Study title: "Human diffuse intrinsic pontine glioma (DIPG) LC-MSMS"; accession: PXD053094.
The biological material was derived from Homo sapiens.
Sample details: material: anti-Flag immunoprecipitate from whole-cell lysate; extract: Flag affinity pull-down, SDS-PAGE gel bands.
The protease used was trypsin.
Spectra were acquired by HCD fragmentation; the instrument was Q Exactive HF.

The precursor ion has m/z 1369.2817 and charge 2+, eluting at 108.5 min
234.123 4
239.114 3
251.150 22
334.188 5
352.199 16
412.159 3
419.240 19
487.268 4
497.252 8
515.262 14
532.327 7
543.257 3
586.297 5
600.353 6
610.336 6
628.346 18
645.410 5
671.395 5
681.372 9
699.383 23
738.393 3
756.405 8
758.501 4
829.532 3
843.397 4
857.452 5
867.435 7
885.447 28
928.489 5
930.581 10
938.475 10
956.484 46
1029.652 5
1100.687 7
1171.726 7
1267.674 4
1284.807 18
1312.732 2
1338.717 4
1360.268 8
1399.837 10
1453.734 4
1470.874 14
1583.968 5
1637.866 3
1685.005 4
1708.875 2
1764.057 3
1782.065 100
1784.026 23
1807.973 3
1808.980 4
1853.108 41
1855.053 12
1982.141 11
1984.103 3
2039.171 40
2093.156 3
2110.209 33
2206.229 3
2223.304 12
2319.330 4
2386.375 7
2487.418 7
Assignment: LHTYLAGEAPTLADLAAVTALLLPFR
Est. probability: 99%
Chemical formula: C128H205N31O35
Precursor error: +10.0 ppm
Protein match: Valine--tRNA ligase (VARS1, P26640)
Neutral mass: 2736.549 Da
Peak labels: 419.24 (y3), 532.33 (y4), 645.41 (y5), 758.50 (y6), 829.53 (y7), 930.58 (y8), 1029.65 (y9), 1100.69 (y10), 1171.73 (y11), 1284.81 (y12), 1399.84 (y13), 1470.87 (y14), 1583.97 (y15), 1685.01 (y16), 1782.07 (y17), 1853.11 (y18), 1982.14 (y19), 2039.17 (y20), 2110.21 (y21), 2223.30 (y22), 2386.38 (y23), 2487.42 (y24), 1312.73 (y25²⁺), 251.15 (b2), 352.20 (b3), 515.26 (b4), 628.35 (b5), 699.38 (b6), 756.41 (b7), 885.45 (b8), 956.48 (b9), 1267.67 (b12), 1338.72 (b13), 1453.73 (b14), 1637.87 (b16), 1708.88 (b17), 1807.97 (b18), 2093.16 (b21), 2206.23 (b22), 2319.33 (b23), 1764.06 (y17-H2O), 334.19 (b3-H2O), 497.25 (b4-H2O), 610.34 (b5-H2O), 681.37 (b6-H2O), 738.39 (b7-H2O), 867.44 (b8-H2O), 938.48 (b9-H2O), 487.27 (a4), 600.35 (a5), 671.40 (a6), 857.45 (a8), 928.49 (a9), 1360.27 (prec-H2O²⁺), 239.11 (HT internal), 1808.98 (b18 M+1)